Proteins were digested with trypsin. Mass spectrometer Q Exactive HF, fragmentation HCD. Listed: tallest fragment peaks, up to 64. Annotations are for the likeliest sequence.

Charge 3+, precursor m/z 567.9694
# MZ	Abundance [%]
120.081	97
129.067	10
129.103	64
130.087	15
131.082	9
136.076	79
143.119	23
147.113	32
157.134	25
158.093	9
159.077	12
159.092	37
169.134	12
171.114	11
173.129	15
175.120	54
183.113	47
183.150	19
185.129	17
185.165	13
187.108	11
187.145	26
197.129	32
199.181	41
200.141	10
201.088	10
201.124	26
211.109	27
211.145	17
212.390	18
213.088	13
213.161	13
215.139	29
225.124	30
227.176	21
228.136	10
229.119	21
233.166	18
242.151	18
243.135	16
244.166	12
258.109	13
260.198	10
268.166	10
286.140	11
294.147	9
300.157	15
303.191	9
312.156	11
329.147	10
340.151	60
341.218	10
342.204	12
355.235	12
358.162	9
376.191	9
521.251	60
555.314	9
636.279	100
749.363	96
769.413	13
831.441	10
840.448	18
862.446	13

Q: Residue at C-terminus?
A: R (arginine).

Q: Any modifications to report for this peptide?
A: No, there is none to report.

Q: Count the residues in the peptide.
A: 15 amino acid residues.

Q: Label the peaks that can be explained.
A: 175.120 -> y1; 521.251 -> y4; 636.279 -> y5; 749.363 -> y6; 862.446 -> y7; 227.176 -> b2; 355.235 -> b3; 555.314 -> b5; 769.413 -> b7; 840.448 -> b8; 158.093 -> y1-NH3; 199.181 -> a2; 286.140 -> int(AVD); 300.157 -> int(EAV); 329.147 -> int(QEA); 342.204 -> int(LLD)

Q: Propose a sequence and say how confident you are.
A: ILQEAVDALLDNTMR, firm, 99%

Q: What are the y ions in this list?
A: y1, y4, y5, y6 and y7.

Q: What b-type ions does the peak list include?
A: b2, b3, b5, b7 and b8.

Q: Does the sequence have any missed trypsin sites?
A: No, none.